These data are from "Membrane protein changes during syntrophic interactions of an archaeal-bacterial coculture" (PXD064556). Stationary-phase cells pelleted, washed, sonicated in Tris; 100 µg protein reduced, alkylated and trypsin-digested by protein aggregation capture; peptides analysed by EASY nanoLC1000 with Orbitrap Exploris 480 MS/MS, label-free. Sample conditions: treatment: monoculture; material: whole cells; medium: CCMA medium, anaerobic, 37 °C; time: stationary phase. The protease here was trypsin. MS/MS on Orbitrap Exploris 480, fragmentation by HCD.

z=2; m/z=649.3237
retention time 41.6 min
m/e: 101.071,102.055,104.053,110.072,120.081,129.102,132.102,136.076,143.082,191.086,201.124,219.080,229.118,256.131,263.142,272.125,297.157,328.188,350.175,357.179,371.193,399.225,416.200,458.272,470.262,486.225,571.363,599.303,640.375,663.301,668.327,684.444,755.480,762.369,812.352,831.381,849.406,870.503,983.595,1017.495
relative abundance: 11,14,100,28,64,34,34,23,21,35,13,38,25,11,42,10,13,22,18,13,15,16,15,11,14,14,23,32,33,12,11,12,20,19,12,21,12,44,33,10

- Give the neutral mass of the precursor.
  Using (m/z − 1.00728) × 2, the mass is 1296.633 Da.

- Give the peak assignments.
  102.055 E immonium; 104.053 M immonium; 132.102 y1; 136.076 Y immonium; 143.082 int(AA); 191.086 int(SM-CO); 201.124 a2; 219.080 int(SM); 229.118 b2; 263.142 y2; 272.125 int(AAE); 328.188 b3; 350.175 y3; 357.179 int(DVAA); 371.193 int(VAAE); 399.225 b4; 470.262 b5; 599.303 b6; 762.369 b7; 831.381 b8-H2O; 849.406 b8; 1017.495 b10-H2O

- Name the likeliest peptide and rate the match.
  LDVAAEYSVSML, 0.99

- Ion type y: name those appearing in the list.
  y1, y2 and y3.

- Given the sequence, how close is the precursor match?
  Using the theoretical m/z of 649.3209, one obtains an error of +4.4 ppm.